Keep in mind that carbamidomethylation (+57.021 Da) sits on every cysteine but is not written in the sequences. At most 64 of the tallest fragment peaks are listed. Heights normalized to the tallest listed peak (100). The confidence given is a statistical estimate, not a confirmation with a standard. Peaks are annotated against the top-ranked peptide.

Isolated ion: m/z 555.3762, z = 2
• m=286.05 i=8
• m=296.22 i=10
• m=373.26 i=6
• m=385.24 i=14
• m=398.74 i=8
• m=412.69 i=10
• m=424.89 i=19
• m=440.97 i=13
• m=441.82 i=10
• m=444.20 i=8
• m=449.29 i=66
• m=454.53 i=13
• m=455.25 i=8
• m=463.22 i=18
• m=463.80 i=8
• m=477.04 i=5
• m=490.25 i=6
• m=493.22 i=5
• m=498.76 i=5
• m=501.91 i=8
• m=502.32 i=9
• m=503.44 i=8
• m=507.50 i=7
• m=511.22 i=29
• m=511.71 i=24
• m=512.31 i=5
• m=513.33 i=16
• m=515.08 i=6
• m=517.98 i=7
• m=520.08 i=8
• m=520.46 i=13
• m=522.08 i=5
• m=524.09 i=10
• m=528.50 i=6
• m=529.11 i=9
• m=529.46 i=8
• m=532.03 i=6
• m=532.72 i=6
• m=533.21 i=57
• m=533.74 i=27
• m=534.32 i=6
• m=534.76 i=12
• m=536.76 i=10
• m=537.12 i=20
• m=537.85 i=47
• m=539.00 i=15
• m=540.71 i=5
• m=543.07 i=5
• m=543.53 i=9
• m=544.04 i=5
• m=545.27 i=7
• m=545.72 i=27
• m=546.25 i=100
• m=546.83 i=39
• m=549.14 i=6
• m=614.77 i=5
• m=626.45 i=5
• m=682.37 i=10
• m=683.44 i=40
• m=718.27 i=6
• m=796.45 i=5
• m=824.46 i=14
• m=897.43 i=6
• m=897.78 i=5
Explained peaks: 385.24 is y3 +PIR | 513.33 is y4 +K | 626.45 is y5 +I | 683.44 is y6 +G | 796.45 is y7 +L | 398.74 is y7^2+ | 897.43 is y8 +T | 449.29 is y8^2+ | 296.22 is b3-H2O | 546.25 is precursor-H2O^2+
Proposed sequence: LVTLGIKPIR - secure, 99%
Calculated mass: 1108.7332 Da; Error: +4.2 ppm; Matched intensity: 29%; Backbone bonds with an ion: 6 of 9; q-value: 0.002; Species: Arabidopsis thaliana; Order not fixed by the main ion series: L1-V2, P8-R10

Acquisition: Sample source (organism): Arabidopsis thaliana. Protease used: trypsin. Fragment spectra were generated by CID and measured on Orbitrap Fusion. Fragment masses are of low resolution, good to about 0.5 m/z.